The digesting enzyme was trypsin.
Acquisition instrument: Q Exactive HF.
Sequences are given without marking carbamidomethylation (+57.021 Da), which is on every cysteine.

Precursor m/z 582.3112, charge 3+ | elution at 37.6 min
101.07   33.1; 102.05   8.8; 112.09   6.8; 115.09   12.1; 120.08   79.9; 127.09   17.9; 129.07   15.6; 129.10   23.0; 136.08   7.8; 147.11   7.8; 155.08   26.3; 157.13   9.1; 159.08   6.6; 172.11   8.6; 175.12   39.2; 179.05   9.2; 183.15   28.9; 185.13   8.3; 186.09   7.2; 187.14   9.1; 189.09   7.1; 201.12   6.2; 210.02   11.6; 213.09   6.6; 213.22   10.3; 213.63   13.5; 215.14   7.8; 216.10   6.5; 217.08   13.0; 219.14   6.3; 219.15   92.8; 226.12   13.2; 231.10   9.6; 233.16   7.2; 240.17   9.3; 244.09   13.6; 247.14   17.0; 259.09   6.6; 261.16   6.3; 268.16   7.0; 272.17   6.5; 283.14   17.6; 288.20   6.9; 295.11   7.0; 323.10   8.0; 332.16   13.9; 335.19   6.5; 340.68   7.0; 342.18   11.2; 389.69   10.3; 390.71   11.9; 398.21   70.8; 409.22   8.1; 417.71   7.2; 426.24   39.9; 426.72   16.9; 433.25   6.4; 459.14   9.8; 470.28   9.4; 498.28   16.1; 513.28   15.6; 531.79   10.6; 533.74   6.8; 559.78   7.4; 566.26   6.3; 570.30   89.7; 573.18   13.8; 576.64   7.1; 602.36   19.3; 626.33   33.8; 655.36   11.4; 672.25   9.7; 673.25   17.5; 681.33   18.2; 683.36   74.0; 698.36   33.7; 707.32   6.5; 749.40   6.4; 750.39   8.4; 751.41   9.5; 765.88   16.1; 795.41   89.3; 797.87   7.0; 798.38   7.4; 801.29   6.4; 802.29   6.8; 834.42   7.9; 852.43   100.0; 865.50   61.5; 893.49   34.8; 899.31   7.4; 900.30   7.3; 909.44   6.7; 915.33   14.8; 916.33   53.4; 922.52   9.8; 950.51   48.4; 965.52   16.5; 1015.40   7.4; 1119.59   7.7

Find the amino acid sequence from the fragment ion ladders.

Precursor m/z 582.3112, charge 3+, neutral mass 1743.912 Da.

y ions, from the C-terminus, starting at water plus a proton (19.018):
y1 175.12: +156.10 = R
y2 272.17: +97.05 = P
y4 426.24: +154.07 = a gap that may be G + P (this step gives no order)
y5 513.28: +87.04 = S
y6 570.30: +57.02 = G
y7 698.36: +128.06 = Q
y8 795.41: +97.05 = P
y9 852.43: +57.02 = G
y10 965.52: +113.09 = L/I
y12 1119.59: +154.07 = a gap that may be G + P (this step gives no order)
Between the last y ion and the whole peptide (MH+): 625.33 = a stretch of undetermined residues

b ladder, starting at 1.007 for a proton, read from the N-terminus:
b ion 498.28: +497.27 = a stretch of undetermined residues
b ion 626.33: +128.05 = Q
b ion 683.36: +57.03 = G
b ion 893.49: +210.13 = a gap that may be L/I + P (this step gives no order)
b ion 950.51: +57.02 = G

Joining the ladders at b 683.36 and y 965.52: 97.05 = P

That gives (497.27 Da)QGPLGPQGS(154.07 Da)PR; these steps do not settle the rest. Leu and Ile weigh the same, so both are written L.

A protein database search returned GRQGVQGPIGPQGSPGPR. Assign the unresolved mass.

- GRQGV: calculated 497.271, observed 497.27
- PG: calculated 154.074, observed 154.07
Whole peptide: calculated 1743.913 Da, measured 1743.912.

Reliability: 99%
Labelled peaks: 101.07 = Q immonium, 112.09 = R-17 immonium, 127.09 = GP-28 internal, 155.08 = GP internal, 175.12 = y1, 186.09 = QG internal, 213.63 = y4^2, 226.12 = PQ internal, 268.16 = GPI internal, 272.17 = y2, 283.14 = QGP internal, 340.68 = y7-18^2, 342.18 = b7^2, 389.69 = y8-17^2, 390.71 = b8^2, 398.21 = y8^2, 409.22 = y4-17, 417.71 = y9-18^2, 426.24 = y4, 426.72 = y9^2, 470.28 = a5, 498.28 = b5, 513.28 = y5, 531.79 = y11^2, 570.30 = y6, 576.64 = parent-17^3, 626.33 = b6, 655.36 = a7, 681.33 = y7-17, 683.36 = b7, 698.36 = y7, 795.41 = y8, 834.42 = y9-18, 852.43 = y9, 865.50 = a9, 893.49 = b9, 922.52 = a10, 950.51 = b10, 965.52 = y10, 1119.59 = y12